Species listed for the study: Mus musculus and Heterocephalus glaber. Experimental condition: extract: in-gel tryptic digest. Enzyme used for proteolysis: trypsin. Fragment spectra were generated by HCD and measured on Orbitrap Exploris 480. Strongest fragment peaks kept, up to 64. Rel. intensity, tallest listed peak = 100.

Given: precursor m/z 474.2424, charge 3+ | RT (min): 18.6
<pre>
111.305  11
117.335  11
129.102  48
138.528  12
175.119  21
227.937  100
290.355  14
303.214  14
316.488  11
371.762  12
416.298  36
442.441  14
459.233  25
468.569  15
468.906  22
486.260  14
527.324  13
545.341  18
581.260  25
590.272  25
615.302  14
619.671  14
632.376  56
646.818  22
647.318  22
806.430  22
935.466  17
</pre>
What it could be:
1. KLEDEC[+71.0371]SELKR [90%]
Molecular formula: C58H101N17O22S
Backbone bonds with an ion: 9 of 10
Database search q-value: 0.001
Annotated peaks: [(175.119, "y1"), (303.214, "y2"), (416.298, "y3"), (459.233, "y7-H2O^2"), (468.569, "precursor-NH3^3"), (468.906, "precursor-NH3^3 13C"), (486.260, "b4"), (527.324, "y4-H2O"), (545.341, "y4"), (581.260, "y9-H2O^2"), (590.272, "y9^2"), (615.302, "b5"), (632.376, "y5"), (646.818, "y10^2"), (647.318, "y10^2 13C"), (806.430, "y6"), (935.466, "y7")]